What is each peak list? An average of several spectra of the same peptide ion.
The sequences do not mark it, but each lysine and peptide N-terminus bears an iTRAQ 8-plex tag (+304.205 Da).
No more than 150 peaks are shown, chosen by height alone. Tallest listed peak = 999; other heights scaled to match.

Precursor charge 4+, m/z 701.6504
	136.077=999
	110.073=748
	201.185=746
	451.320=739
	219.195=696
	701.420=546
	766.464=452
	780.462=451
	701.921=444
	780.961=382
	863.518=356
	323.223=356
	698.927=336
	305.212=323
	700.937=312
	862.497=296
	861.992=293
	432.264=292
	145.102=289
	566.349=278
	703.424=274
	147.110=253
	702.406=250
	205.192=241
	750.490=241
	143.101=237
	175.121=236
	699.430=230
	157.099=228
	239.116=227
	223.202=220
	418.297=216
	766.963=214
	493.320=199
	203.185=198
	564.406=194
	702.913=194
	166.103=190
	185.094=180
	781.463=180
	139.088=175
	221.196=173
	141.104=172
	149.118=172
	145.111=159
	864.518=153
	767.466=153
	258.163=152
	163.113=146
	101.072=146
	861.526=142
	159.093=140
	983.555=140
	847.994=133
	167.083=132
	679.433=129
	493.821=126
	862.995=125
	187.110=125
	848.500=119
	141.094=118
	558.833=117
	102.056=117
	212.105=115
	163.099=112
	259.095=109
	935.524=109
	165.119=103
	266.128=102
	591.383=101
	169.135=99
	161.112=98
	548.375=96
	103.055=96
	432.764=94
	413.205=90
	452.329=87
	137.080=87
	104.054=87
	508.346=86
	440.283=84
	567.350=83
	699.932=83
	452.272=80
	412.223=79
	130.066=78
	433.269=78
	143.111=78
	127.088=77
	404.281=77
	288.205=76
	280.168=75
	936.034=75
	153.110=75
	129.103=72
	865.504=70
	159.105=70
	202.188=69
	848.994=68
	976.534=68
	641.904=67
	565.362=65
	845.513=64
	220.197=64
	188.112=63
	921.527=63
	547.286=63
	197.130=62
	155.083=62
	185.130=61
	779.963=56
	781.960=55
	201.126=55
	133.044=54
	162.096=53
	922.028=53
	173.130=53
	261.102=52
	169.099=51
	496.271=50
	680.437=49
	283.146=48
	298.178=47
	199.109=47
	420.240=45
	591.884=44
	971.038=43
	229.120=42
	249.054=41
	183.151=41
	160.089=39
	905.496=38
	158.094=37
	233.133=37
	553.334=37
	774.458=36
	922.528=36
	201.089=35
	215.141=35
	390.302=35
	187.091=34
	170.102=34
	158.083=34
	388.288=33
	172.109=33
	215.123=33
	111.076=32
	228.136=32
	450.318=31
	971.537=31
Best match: FTKPVTGGYYFAPSLDK
Posterior probability: 99%
Modified residues: only the fixed ones | Formula: C112[13C]21H203N28[15N]3O34 | Theoretical neutral mass: 2802.5724 Da | Intensity explained: 35% | Bond coverage: 13 of 16 | Taxon: Escherichia coli
Matched peaks:
imm Y	136.077
y1	451.320
y4	766.464
b9^2	780.462
b9^2 M+1	780.961
y5	863.518
b8^2	698.927
intact tag	305.212
b10^2 M+1	862.497
b10^2	861.992
y5^2	432.264
y2	566.349
b8^2 M+1	699.430
b3^2	493.320
b9^2 M+2	781.463
y5 M+1	864.518
y4 M+1	767.466
y3	679.433
b3^2 M+1	493.821
b10^2 M+2	862.995
b11^2	935.524
b5^2	591.383
y5^2 M+1	432.764
PSLD internal	413.205
y1 M+1	452.329
imm Y M+1	137.080
y2 M+1	567.350
b8^2 M+2	699.932
PVTGG internal	412.223
y5^2 M+2	433.269
PVT-H2O internal	280.168
b11^2 M+1	936.034
b6^2	641.904
y5-H2O	845.513
b9^2 M+3	781.960
y3 M+1	680.437
PVT internal	298.178
b5^2 M+1	591.884
b12^2	971.038
b2	553.334
b12^2 M+1	971.537

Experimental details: The biological material was derived from Escherichia coli. Fragmentation type: HCD.